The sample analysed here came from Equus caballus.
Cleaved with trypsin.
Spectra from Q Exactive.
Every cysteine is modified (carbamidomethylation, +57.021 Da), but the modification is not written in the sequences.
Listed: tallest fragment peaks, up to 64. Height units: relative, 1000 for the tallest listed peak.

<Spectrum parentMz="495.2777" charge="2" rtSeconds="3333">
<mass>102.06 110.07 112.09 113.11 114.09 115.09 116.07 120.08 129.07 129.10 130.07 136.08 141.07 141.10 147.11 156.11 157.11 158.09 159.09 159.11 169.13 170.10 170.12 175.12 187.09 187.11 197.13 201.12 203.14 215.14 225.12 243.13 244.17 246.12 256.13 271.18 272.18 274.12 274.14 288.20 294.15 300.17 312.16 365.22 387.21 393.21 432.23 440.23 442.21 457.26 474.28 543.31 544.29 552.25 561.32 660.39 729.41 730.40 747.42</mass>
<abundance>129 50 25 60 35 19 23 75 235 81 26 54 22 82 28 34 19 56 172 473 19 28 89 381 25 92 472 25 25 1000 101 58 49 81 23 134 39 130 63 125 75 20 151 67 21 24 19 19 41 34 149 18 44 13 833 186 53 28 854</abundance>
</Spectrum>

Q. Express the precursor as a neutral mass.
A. It is 988.541 Da, since (m/z − 1.00728) × 2 gives that value.

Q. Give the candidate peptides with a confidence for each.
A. EISVSWLR
Estimated probability: 0.99
Other possibilities: nothing close

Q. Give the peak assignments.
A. 102.06 = a(1), 112.09 = R-NH3 immonium, 157.11 = y(1)-H2O, 158.09 = y(1)-NH3, 159.09 = W immonium, 159.11 = internal SV-CO, 175.12 = y(1), 187.11 = internal SV, 201.12 = internal IS, 215.14 = a(2), 225.12 = b(2)-H2O, 243.13 = b(2), 246.12 = internal SW-CO, 256.13 = internal SVS-H2O, 271.18 = y(2)-NH3, 272.18 = internal WL-CO, 274.12 = internal SW, 274.14 = internal SVS, 288.20 = y(2), 300.17 = internal WL, 312.16 = b(3)-H2O, 387.21 = internal SWL, 457.26 = y(3)-NH3, 474.28 = y(3), 543.31 = y(4)-H2O, 544.29 = y(4)-NH3, 561.32 = y(4), 660.39 = y(5), 729.41 = y(6)-H2O, 730.40 = y(6)-NH3, 747.42 = y(6)

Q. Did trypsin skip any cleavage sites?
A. No, none.